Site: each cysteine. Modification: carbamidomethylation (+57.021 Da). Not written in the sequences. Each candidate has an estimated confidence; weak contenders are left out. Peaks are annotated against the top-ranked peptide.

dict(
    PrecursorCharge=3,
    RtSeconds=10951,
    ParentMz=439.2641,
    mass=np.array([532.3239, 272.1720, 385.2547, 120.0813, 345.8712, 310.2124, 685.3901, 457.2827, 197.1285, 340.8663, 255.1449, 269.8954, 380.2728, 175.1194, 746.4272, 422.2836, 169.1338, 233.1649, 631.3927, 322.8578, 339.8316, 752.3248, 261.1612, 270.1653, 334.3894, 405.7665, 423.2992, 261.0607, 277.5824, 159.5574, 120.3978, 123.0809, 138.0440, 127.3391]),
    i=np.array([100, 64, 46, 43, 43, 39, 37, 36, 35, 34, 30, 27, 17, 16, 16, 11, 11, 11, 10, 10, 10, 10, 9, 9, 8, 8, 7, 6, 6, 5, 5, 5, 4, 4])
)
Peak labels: y1 at 175.1194 | y2 at 272.1720 | y3 at 385.2547 | y4 at 532.3239 | y5 at 631.3927 | y6 at 746.4272 | b2 at 197.1285 | b3 at 310.2124 | b4 at 457.2827 | b6 at 685.3901 | y2-17 at 255.1449 | a2 at 169.1338 | internal IF-28 at 233.1649 | internal IF at 261.1612 | immonium F at 120.0813
Interpretation: PVIFLDVFLPR, probability 0.99
Modifications: none
Monoisotopic mass: 1314.7700 Da
Error: +0.4 ppm
Share of listed intensity explained: 69%
Backbone bonds with an ion: 9 of 10
Source protein: DNA-dependent protein kinase catalytic subunit (PRKDC, P78527)
Location: 903-913
Organism: Homo sapiens
Observed mass: 1314.770 Da
Order not shown by the fragments: P1-V2

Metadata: The sample derives from Homo sapiens. Sample details: run type: fraction series; strain: HEK293; material: cells; dose: 250 µg peptide; fraction: 04. Proteolysis: trypsin. The fragments were produced by HCD.